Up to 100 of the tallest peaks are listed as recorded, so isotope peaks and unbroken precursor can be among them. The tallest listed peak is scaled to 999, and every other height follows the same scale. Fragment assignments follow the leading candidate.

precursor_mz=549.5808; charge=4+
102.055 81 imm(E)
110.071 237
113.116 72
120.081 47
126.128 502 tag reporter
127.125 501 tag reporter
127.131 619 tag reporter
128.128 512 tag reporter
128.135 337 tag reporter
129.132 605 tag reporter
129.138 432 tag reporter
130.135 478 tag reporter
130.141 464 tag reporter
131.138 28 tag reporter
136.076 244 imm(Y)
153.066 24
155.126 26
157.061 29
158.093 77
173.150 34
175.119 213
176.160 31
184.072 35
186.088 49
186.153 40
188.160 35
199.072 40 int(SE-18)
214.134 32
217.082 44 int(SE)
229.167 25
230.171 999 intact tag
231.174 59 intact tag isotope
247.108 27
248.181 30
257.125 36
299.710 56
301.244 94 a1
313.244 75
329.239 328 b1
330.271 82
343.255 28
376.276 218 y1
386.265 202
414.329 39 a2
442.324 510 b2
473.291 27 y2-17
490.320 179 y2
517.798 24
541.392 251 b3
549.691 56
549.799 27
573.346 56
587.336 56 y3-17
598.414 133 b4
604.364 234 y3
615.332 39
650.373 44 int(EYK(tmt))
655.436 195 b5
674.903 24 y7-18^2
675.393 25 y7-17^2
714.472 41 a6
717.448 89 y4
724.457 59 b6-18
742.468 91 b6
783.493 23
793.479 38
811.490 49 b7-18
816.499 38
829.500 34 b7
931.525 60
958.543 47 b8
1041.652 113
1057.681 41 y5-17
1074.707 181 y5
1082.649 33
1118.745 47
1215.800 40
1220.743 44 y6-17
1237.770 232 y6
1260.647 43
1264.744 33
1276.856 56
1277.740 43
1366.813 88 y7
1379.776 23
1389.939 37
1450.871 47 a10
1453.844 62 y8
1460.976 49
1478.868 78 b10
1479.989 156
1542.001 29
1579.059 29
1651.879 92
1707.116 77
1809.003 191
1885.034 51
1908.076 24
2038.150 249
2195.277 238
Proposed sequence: (tmt)-VIVGGSSEYK(tmt)INNK(tmt)
Posterior probability: 99%
Molecular formula: C90[13C]12H170N21[15N]3O28 | Share of listed intensity explained: 73% | Cleavages seen: 13 of 13 | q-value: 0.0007 | Taxon: Homo sapiens

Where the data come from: Taxon: Homo sapiens. Conditions of this sample: strain: iPSC line with NKX2-1 GFP and SFTPC tdTomato reporters; material: iPSC-derived alveolar epithelial type 2 cells; genotype: doxycycline-inducible KRAS G12D in AAVS1; extract: whole proteome; tmt mix: doxycycline vs vehicle. Protease used: trypsin. Source instrument: Q Exactive HF-X. Processing: isotope clusters collapsed and converted to charge 1; other peaks left as measured.